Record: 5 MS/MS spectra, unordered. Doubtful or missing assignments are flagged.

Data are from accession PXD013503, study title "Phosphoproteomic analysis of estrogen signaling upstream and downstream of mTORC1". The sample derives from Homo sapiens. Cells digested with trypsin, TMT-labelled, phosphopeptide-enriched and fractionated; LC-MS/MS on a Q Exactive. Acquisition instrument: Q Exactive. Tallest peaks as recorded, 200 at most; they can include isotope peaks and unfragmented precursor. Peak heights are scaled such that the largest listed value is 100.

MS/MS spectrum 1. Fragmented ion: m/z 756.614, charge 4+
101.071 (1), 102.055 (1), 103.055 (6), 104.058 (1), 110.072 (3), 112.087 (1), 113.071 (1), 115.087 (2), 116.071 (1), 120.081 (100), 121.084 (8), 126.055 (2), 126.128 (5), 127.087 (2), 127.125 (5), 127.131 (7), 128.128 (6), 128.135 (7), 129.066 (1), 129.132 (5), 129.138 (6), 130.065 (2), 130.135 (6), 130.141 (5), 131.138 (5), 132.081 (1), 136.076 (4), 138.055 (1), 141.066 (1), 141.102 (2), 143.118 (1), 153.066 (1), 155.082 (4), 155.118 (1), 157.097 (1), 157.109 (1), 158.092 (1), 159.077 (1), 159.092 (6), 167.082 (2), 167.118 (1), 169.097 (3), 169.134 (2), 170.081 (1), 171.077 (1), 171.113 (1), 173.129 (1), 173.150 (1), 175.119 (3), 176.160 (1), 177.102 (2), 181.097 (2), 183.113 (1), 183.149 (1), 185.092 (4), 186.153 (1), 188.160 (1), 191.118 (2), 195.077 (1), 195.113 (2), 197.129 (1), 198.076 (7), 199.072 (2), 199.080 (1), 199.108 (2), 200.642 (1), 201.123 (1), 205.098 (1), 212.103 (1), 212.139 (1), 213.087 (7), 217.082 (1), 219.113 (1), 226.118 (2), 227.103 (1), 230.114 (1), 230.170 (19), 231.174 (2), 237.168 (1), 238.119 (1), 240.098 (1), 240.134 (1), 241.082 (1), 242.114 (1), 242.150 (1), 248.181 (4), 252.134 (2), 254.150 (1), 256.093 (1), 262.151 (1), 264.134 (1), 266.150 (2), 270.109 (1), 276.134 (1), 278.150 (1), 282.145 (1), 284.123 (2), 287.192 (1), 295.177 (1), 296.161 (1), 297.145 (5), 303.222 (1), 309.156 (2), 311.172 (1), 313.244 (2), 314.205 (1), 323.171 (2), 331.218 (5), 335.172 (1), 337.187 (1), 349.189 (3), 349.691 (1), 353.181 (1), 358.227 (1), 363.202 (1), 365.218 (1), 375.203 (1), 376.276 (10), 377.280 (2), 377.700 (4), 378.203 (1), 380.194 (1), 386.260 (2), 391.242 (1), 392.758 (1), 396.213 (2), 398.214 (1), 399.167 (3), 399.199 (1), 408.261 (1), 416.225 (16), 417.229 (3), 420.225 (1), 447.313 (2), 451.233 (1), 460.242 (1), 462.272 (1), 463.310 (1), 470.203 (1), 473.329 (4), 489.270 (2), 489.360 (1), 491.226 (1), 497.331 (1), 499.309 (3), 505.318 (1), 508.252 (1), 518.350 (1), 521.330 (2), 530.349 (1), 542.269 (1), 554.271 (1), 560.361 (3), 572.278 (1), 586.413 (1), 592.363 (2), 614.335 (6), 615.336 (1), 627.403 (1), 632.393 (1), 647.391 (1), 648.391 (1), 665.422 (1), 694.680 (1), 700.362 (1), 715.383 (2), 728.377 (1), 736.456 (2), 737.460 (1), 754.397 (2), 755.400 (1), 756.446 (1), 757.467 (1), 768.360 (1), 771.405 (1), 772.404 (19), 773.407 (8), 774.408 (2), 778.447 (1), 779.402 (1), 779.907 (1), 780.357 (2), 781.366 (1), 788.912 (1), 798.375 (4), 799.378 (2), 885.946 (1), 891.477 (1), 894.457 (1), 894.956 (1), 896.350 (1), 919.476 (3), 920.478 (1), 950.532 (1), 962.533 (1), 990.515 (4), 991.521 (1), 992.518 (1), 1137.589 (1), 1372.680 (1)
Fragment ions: no ion series assigned
Peptide matches: no confident match

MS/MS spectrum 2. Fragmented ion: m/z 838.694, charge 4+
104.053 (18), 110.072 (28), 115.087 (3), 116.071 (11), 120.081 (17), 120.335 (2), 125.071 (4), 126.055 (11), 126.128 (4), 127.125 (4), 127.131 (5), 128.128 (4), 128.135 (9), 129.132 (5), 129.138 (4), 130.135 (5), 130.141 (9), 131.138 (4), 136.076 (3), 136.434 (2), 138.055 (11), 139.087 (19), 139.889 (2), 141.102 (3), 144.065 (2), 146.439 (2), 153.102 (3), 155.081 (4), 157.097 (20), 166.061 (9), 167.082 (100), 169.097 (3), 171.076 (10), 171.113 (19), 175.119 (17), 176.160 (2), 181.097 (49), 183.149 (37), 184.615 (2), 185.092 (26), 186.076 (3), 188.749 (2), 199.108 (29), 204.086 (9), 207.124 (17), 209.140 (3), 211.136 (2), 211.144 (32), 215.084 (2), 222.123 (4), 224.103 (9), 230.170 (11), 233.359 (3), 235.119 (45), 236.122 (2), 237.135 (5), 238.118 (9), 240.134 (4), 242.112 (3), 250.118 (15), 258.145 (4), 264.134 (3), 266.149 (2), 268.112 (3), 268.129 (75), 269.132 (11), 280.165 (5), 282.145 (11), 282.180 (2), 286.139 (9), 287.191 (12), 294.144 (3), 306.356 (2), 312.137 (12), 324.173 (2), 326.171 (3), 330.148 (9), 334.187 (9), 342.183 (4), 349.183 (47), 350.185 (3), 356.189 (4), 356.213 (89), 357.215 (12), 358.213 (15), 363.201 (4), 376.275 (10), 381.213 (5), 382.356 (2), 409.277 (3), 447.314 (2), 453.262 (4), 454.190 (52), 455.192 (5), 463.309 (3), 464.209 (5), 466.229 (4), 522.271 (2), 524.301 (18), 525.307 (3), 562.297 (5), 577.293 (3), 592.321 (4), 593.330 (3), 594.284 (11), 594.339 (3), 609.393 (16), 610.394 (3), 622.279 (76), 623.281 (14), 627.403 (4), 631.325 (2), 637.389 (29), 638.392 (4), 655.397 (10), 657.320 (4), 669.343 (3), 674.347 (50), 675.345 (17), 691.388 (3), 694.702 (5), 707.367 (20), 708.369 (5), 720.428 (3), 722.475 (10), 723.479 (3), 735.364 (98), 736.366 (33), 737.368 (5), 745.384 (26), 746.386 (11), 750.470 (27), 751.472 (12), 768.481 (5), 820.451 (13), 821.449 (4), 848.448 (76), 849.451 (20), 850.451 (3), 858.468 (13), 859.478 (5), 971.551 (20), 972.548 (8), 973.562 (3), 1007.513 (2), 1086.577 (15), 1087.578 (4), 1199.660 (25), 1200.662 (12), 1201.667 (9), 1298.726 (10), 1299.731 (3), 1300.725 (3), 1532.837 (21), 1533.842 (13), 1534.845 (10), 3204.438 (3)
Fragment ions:
* 104.053 = Imm-M
* 110.072 = Imm-H
* 120.081 = Imm-F
* 126.128 = tag reporter
* 127.125 = tag reporter
* 127.131 = tag reporter
* 128.128 = tag reporter
* 128.135 = tag reporter
* 129.132 = tag reporter
* 129.138 = tag reporter
* 130.135 = tag reporter
* 130.141 = tag reporter
* 131.138 = tag reporter
* 141.102 = internal PA-CO
* 157.097 = internal PS-CO
* 167.082 = internal PS-H2O
* 169.097 = internal PA
* 171.113 = internal TP-CO
* 175.119 = y1
* 181.097 = internal TP-H2O
* 183.149 = internal LP-CO
* 185.092 = internal PS
* 199.108 = internal TP
* 207.124 = internal PH-CO
* 209.140 = internal HV-CO
* 211.144 = internal LP
* 230.170 = intact tag
* 235.119 = internal PH
* 236.122 = internal PH isotope
* 237.135 = internal HV
* 268.129 = internal PST-H2O
* 269.132 = internal PST-H2O isotope
* 282.180 = internal PAL
* 286.139 = internal PST
* 287.191 = b1
* 312.137 = internal PTM-H2O
* 326.171 = internal PLD
* 330.148 = internal PTM
* 334.187 = internal PHV
* 342.183 = internal MPL
* 349.183 = y3
* 350.185 = y3 isotope
* 356.213 = b2-H3PO4
* 357.215 = b2-H3PO4 isotope
* 358.213 = internal PLF
* 453.262 = b3-H3PO4
* 454.190 = b2
* 455.192 = b2 isotope
* 464.209 = y4
* 524.301 = b4-H3PO4
* 525.307 = b4-H3PO4 isotope
* 562.297 = internal PHVLD
* 577.293 = y5
* 592.321 = internal PLFPH
* 594.284 = a4
* 622.279 = b4
* 623.281 = b4 isotope
* 637.389 = b5-H3PO4
* 638.392 = b5-H3PO4 isotope
* 657.320 = y6-NH3
* 674.347 = y6
* 675.345 = y6 isotope
* 691.388 = internal PLFPHV
* 707.367 = a5
* 708.369 = a5 isotope
* 735.364 = b5
* 736.366 = b5 isotope
* 737.368 = b5 2nd isotope
* 745.384 = y7
* 746.386 = y7 isotope
* 750.470 = b6-H3PO4
* 751.472 = b6-H3PO4 isotope
* 820.451 = a6
* 821.449 = a6 isotope
* 848.448 = b6
* 849.451 = b6 isotope
* 850.451 = b6 2nd isotope
* 858.468 = y8
* 859.478 = y8 isotope
* 971.551 = y9
* 972.548 = y9 isotope
* 973.562 = y9 2nd isotope
* 1086.577 = y10
* 1087.578 = y10 isotope
* 1199.660 = y11
* 1200.662 = y11 isotope
* 1201.667 = y11 2nd isotope
* 1298.726 = y12
* 1299.731 = y12 isotope
* 1300.725 = y12 2nd isotope
* 1532.837 = y14
* 1533.842 = y14 isotope
* 1534.845 = y14 2nd isotope
Peptide matches:
- [TMT6plex]-GS[Phospho]PALLPSTPTMPLFPHVLDLLAPLDSSR | 0.99
Calculated monoisotopic mass: 3350.7552 Da
Share of listed intensity explained: 84%
Bond coverage: 17 of 28
Protein's organism: Homo sapiens

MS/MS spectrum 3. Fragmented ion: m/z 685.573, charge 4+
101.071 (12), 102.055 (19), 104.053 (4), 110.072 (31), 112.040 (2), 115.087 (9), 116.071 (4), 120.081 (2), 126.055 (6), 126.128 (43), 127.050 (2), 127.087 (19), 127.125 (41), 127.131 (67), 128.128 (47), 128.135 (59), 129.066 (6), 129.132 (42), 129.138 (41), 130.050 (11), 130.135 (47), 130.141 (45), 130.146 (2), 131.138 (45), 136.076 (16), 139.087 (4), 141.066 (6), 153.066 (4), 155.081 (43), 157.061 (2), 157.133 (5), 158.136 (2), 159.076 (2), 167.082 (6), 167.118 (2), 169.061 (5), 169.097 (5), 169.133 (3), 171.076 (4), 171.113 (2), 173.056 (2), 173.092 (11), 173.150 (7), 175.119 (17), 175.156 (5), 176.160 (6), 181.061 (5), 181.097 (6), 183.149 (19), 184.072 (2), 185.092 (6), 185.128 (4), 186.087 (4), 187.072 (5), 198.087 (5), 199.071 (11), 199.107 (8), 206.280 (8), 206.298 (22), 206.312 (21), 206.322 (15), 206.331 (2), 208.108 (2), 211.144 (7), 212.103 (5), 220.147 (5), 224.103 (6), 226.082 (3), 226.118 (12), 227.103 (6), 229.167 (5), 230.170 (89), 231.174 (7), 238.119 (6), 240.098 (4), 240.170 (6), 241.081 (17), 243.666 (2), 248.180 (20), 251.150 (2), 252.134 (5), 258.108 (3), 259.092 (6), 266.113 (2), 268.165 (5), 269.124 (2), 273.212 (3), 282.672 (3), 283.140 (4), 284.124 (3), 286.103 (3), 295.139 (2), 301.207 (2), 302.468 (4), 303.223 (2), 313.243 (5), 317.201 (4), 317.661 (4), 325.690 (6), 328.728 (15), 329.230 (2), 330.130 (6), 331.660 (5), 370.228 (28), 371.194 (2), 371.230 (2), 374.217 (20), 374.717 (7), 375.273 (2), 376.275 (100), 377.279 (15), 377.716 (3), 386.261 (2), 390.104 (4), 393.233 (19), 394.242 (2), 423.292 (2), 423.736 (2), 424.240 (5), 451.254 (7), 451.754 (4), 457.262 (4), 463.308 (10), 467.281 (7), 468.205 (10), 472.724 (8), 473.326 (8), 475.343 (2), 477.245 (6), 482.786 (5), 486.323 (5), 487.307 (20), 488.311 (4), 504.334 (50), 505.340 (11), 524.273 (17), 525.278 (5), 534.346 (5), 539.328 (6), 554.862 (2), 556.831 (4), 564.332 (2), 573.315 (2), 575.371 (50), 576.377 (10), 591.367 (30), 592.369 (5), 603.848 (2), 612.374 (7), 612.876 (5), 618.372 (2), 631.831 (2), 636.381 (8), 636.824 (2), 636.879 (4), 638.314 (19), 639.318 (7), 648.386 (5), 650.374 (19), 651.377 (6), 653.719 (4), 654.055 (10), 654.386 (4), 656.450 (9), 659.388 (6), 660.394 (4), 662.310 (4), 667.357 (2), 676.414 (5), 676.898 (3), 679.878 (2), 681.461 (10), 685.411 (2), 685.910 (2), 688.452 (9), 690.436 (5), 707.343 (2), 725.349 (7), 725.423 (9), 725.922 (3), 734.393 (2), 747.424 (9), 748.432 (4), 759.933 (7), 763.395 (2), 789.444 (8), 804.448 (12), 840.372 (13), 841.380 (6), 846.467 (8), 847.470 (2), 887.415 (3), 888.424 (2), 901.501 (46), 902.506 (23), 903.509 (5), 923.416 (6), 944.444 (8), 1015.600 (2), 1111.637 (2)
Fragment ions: no ion series assigned
Peptide matches: none found

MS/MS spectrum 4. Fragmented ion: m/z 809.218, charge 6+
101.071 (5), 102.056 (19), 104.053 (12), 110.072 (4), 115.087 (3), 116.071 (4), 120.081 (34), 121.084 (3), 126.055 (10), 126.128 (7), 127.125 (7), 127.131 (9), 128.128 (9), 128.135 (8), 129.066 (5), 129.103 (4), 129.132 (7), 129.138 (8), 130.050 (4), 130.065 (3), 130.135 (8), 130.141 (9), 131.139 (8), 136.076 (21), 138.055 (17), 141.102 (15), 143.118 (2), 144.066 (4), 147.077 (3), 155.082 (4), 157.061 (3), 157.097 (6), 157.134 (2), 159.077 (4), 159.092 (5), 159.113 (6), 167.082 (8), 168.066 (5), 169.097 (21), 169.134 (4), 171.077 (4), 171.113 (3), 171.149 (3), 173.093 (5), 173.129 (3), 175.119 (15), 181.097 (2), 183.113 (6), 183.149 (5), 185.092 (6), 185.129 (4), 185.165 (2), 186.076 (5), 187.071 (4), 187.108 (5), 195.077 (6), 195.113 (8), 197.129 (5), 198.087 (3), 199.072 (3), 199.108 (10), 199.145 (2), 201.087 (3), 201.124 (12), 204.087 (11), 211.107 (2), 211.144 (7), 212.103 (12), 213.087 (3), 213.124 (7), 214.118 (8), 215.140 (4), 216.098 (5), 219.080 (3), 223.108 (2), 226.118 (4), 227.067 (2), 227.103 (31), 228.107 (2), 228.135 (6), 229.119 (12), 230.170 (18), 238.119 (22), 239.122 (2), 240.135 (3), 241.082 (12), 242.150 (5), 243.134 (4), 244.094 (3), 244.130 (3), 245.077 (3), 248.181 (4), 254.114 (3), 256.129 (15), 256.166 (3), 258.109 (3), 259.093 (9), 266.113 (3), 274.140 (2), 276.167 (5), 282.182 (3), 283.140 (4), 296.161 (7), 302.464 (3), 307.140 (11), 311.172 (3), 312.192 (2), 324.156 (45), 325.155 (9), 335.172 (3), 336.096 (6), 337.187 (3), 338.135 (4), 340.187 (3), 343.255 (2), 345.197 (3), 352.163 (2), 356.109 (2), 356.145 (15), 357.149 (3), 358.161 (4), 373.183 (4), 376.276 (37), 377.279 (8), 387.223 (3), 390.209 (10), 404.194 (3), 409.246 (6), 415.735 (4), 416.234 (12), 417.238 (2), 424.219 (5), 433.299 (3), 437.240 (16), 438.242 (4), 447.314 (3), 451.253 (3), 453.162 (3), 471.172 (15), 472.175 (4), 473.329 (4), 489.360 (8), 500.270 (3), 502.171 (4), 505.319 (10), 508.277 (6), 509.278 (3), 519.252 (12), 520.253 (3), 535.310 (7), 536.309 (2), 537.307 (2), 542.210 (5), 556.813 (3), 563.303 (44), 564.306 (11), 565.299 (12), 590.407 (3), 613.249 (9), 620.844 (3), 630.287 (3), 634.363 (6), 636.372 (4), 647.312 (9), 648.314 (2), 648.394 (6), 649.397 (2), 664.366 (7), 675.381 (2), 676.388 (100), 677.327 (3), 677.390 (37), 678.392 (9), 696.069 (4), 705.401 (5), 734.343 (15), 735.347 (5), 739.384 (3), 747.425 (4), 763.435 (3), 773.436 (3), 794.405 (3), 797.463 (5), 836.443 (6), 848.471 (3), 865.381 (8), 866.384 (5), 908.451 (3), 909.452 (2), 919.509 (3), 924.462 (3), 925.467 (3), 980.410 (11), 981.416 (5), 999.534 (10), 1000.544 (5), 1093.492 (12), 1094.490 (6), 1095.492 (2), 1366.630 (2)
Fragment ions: no ion series assigned
Peptide matches: not identified

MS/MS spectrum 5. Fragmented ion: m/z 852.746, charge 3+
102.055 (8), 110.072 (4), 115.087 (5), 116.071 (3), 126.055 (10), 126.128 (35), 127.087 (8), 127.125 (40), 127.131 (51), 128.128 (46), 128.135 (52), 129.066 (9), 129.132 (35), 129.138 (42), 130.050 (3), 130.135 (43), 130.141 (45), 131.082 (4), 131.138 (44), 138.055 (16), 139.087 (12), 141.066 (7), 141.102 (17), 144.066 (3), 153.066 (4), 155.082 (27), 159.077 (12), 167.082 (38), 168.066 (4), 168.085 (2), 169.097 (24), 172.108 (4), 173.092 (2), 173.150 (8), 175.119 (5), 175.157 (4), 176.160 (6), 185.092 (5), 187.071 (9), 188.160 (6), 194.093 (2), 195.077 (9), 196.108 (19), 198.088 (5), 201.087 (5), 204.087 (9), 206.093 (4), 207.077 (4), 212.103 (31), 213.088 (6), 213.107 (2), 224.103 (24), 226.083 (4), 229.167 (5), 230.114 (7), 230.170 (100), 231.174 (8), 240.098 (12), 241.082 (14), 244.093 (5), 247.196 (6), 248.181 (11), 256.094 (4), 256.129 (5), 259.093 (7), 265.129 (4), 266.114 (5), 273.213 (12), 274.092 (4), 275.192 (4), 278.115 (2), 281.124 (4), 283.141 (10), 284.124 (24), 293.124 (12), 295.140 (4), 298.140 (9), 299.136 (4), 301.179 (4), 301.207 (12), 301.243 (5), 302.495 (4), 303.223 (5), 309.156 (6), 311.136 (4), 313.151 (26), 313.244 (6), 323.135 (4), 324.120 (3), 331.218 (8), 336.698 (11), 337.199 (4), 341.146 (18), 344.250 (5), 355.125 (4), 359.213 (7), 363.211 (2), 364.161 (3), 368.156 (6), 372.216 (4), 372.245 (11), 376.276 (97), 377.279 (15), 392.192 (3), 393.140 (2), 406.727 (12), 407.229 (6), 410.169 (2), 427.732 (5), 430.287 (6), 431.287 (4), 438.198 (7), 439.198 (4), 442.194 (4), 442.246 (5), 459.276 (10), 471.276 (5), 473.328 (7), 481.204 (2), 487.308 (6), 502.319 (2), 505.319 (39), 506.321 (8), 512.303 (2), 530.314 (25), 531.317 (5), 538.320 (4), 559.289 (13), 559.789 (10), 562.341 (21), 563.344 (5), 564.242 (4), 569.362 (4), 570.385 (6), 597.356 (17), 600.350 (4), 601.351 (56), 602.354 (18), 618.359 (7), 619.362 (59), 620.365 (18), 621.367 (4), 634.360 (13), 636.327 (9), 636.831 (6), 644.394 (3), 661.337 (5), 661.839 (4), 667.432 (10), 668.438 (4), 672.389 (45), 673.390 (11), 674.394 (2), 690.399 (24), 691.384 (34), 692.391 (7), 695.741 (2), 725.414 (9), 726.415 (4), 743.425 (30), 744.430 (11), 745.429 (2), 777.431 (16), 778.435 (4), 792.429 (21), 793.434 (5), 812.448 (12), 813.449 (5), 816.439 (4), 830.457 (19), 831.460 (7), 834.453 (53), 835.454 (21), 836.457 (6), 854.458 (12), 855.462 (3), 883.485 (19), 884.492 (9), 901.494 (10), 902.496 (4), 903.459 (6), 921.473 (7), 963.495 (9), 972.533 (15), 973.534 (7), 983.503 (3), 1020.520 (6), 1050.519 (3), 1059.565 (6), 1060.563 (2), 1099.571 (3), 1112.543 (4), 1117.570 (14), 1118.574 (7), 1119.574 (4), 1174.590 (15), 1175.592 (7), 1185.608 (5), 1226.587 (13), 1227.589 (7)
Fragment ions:
* 102.055 = Imm-E
* 126.128 = tag reporter
* 127.087 = internal PG-CO
* 127.125 = tag reporter
* 127.131 = tag reporter
* 128.128 = tag reporter
* 128.135 = tag reporter
* 129.066 = internal AG
* 129.132 = tag reporter
* 129.138 = tag reporter
* 130.135 = tag reporter
* 130.141 = tag reporter
* 131.082 = internal AS-CO
* 131.138 = tag reporter
* 141.066 = internal AS-H2O
* 155.082 = internal PG
* 159.077 = internal AS
* 187.071 = internal GE
* 212.103 = internal GPG
* 213.107 = internal GPG isotope
* 226.083 = internal GEG-H2O
* 230.114 = internal ASA
* 230.170 = intact tag
* 231.174 = intact tag isotope
* 244.093 = internal GEG
* 266.114 = internal PGE-H2O
* 273.213 = a1
* 284.124 = internal PGE
* 301.179 = y4-H2O++
* 301.207 = b1
* 309.156 = internal PGPG
* 336.698 = y5-H2O++
* 337.199 = y5-H2O++ isotope
* 341.146 = internal GPGE
* 344.250 = a2
* 372.245 = b2
* 376.276 = y1
* 377.279 = y1 isotope
* 438.198 = internal PGPGE
* 439.198 = internal PGPGE isotope
* 459.276 = b3
* 487.308 = y2-H2O
* 502.319 = a4
* 505.319 = y2
* 506.321 = y2 isotope
* 512.303 = b4-H2O
* 530.314 = b4
* 531.317 = b4 isotope
* 559.289 = y10++
* 559.789 = y10++ isotope
* 562.341 = y3
* 563.344 = y3 isotope
* 601.351 = b5
* 602.354 = b5 isotope
* 619.362 = y4
* 620.365 = y4 isotope
* 621.367 = y4 2nd isotope
* 636.327 = y12++
* 636.831 = y12++ isotope
* 644.394 = a6
* 672.389 = b6
* 673.390 = b6 isotope
* 674.394 = b6 2nd isotope
* 690.399 = y5
* 725.414 = b7-H2O
* 726.415 = b7-H2O isotope
* 743.425 = b7
* 744.430 = b7 isotope
* 745.429 = b7 2nd isotope
* 777.431 = y6
* 778.435 = y6 isotope
* 812.448 = b8-H2O
* 813.449 = b8-H2O isotope
* 816.439 = y7-H2O
* 830.457 = b8
* 831.460 = b8 isotope
* 834.453 = y7
* 835.454 = y7 isotope
* 836.457 = y7 2nd isotope
* 883.485 = b9-H2O
* 884.492 = b9-H2O isotope
* 901.494 = b9
* 902.496 = b9 isotope
* 963.495 = y8
* 972.533 = b10
* 973.534 = b10 isotope
* 1020.520 = y9
* 1059.565 = b11
* 1060.563 = b11 isotope
* 1117.570 = y10
* 1118.574 = y10 isotope
* 1119.574 = y10 2nd isotope
* 1174.590 = y11
* 1175.592 = y11 isotope
* 1185.608 = b13-H3PO4
Peptide matches:
- [TMT6plex]-AASAAAASAASGS[Phospho]PGPGEGSAGGEK[TMT6plex] at M+2 | 0.95
- [TMT6plex]-AASAAAASAAS[Phospho]GSPGPGEGSAGGEK[TMT6plex] at M+2 | 0.05
The peaks do not settle the modification site.
Calculated monoisotopic mass: 2553.2114 Da
Share of listed intensity explained: 69%
Bond coverage: 23 of 24
Protein's organism: Homo sapiens